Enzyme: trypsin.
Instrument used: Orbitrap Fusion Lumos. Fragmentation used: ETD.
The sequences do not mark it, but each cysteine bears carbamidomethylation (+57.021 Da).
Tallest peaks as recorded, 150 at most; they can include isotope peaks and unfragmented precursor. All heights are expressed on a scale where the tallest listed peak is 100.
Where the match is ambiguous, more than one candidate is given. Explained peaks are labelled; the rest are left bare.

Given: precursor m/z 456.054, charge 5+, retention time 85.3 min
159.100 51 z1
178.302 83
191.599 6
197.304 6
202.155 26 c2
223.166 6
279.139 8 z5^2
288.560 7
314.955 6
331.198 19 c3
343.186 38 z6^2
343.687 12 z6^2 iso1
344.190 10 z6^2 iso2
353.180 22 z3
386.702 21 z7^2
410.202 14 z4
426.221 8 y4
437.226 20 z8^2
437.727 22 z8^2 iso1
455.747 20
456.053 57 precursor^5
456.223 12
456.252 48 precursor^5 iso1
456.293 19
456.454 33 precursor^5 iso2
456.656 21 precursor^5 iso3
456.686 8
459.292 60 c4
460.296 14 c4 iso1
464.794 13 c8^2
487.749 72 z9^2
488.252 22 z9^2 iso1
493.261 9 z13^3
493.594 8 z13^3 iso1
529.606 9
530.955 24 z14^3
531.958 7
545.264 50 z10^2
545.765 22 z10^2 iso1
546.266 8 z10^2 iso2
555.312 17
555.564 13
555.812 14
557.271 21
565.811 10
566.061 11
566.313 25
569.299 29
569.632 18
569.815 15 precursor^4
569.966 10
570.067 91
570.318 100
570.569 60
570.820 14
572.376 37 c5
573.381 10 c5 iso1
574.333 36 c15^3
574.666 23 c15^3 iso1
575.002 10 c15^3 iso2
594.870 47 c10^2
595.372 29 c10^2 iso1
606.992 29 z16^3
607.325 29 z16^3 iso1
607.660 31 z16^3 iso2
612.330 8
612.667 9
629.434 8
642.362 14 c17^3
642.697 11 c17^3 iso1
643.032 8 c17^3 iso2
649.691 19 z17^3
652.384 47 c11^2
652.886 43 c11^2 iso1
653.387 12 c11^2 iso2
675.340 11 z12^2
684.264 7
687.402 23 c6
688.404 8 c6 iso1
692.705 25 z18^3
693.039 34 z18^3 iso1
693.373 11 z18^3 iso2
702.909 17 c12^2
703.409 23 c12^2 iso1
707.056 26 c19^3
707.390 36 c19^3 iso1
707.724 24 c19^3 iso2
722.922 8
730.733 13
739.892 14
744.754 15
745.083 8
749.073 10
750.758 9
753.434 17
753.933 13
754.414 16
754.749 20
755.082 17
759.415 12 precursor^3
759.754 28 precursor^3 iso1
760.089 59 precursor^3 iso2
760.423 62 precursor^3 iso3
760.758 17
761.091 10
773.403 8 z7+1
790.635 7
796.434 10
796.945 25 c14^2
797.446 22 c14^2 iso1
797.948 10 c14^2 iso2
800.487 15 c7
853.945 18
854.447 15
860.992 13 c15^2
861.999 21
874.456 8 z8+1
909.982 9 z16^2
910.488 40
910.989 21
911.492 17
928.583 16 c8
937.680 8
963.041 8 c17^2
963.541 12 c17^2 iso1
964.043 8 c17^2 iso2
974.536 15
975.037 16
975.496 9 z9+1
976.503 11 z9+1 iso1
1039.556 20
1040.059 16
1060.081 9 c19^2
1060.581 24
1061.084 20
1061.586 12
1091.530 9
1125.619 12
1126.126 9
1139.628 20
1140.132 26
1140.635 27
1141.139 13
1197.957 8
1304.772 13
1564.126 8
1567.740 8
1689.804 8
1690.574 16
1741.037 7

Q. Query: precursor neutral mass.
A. 2275.234 Da = 5 × (m/z − 1.00728).

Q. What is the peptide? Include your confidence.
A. ALEKIDLKFIDTTSKFGHGR (high)

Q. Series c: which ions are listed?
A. c2, c3, c4, c5, c6, c7, c8, c10, c11, c12, c14, c15, c17 and c19.